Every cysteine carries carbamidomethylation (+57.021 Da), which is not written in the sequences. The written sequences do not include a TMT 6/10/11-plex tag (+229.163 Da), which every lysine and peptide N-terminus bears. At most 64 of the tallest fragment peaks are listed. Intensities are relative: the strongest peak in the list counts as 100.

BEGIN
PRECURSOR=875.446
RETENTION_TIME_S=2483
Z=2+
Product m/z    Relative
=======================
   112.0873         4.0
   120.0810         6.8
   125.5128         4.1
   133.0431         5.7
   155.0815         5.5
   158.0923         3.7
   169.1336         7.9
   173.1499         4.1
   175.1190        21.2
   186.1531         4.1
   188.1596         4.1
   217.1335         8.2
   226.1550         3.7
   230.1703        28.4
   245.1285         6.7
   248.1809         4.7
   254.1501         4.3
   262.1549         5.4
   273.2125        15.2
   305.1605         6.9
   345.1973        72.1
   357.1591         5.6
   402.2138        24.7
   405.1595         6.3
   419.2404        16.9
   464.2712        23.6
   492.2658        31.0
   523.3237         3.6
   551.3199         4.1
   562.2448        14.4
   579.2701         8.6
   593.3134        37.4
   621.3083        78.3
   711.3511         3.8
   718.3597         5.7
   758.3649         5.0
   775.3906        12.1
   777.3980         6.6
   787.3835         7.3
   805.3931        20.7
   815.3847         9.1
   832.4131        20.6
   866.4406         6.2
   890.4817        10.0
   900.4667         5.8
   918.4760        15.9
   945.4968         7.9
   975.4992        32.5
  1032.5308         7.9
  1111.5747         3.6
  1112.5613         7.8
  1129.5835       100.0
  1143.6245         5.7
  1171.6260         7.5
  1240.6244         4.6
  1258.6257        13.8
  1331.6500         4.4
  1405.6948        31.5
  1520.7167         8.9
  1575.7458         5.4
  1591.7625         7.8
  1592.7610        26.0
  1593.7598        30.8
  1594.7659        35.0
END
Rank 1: DFEPSLGPVCPFR
Probability correct: 0.99
Modified residues: only the fixed ones
Matched intensity: 82%
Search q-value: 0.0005
Taxon: Homo sapiens
Neutral mass: 1748.877 Da
Annotated peaks:
| m/z | ion |
|---|---|
| 175.1190 | y1 |
| 419.2404 | y3 |
| 579.2701 | y4 |
| 775.3906 | y6 |
| 832.4131 | y7 |
| 945.4968 | y8 |
| 1032.5308 | y9 |
| 1129.5835 | y10 |
| 1258.6257 | y11 |
| 1405.6948 | y12 |
| 345.1973 | b1 |
| 492.2658 | b2 |
| 621.3083 | b3 |
| 718.3597 | b4 |
| 805.3931 | b5 |
| 918.4760 | b6 |
| 975.4992 | b7 |
| 1171.6260 | b9 |
| 1331.6500 | b10 |
| 158.0923 | y1-17 |
| 305.1605 | y2-17 |
| 402.2138 | y3-17 |
| 562.2448 | y4-17 |
| 758.3649 | y6-17 |
| 815.3847 | y7-17 |
| 1111.5747 | y10-18 |
| 1112.5613 | y10-17 |
| 1240.6244 | y11-18 |
| 787.3835 | b5-18 |
| 900.4667 | b6-18 |
| 464.2712 | a2 |
| 593.3134 | a3 |
| 777.3980 | a5 |
| 890.4817 | a6 |
| 1143.6245 | a9 |
| 866.4406 | p-18^2 |
| 155.0815 | internal-GP |
| 217.1335 | internal-PF-28 |
| 245.1285 | internal-PF |
| 254.1501 | internal-GPV |
| 357.1591 | internal-PVC |
| 405.1595 | internal-CPF |
| 551.3199 | internal-PSLGPV |
| 112.0873 | immonium R-17 |
| 120.0810 | immonium F |
| 133.0431 | immonium C(cam) |
| 230.1703 | tag ion |

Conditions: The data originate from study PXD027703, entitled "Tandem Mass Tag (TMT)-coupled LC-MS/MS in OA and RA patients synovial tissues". Sample source (organism): Homo sapiens. Peptides were produced with trypsin as the protease. Peptides were fragmented with HCD and the spectra were recorded on Q Exactive.